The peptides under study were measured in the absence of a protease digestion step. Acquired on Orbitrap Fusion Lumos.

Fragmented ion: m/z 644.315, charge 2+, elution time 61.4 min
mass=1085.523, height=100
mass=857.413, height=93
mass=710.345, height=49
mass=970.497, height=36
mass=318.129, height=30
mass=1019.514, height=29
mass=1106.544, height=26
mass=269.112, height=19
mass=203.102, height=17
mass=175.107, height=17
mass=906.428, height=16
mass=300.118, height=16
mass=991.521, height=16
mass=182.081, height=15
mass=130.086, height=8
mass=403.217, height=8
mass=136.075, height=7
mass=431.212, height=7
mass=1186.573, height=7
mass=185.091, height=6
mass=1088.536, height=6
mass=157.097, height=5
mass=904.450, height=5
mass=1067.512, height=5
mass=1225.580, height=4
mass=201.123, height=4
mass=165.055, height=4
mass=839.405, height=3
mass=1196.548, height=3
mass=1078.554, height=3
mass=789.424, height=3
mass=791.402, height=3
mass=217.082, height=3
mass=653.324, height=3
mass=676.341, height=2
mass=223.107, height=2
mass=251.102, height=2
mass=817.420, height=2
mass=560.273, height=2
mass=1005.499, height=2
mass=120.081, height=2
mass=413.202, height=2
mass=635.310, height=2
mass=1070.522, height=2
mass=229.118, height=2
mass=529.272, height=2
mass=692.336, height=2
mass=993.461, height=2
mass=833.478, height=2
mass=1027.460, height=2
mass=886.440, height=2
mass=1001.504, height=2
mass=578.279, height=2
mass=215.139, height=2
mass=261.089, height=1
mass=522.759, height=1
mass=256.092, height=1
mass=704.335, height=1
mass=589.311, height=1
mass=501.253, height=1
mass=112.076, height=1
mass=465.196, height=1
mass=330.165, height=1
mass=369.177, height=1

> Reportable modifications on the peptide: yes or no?
No, there is none to report.

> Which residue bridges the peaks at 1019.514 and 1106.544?
The observed gap, 87.030, agrees with the residue mass of serine (S), 87.032.

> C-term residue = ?
Tyrosine (Y)

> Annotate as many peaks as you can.
182.08 (y1+ +Y) | 269.11 (y2+ +S) | 653.32 (y5+ +RDL) | 710.35 (y6+ +G) | 857.41 (y7+ +F) | 970.50 (y8+ +L) | 1085.52 (y9+ +D) | 1186.57 (y10+ +T) | 203.10 (b2+ +TT) | 318.13 (b3+ +D) | 431.21 (b4+ +L) | 578.28 (b5+ +F) | 791.40 (b7+ +GR) | 906.43 (b8+ +D) | 1019.51 (b9+ +L) | 1106.54 (b10+ +S) | 251.10 (y2-H2O+) | 692.34 (y6-H2O+) | 839.41 (y7-H2O+) | 1067.51 (y9-H2O+) | 185.09 (b2-H2O+) | 300.12 (b3-H2O+) | 413.20 (b4-H2O+) | 560.27 (b5-H2O+) | 1001.50 (b9-H2O+) | 501.25 (b9-H2O++) | 1088.54 (b10-H2O+) | 175.11 (a2+) | 403.22 (a4+) | 991.52 (a9+) | 1078.55 (a10+) | 201.12 (internal LS) | 217.08 (internal TD) | 229.12 (internal DL) | 330.17 (internal TDL) | 120.08 (immonium F) | 136.08 (immonium Y)

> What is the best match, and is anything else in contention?
TTDLFGRDLSY (99%)

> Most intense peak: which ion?
The peak at m/z 1085.523 belongs to y9+, i.e. the last 9 residues (DLFGRDLSY), charge 1+.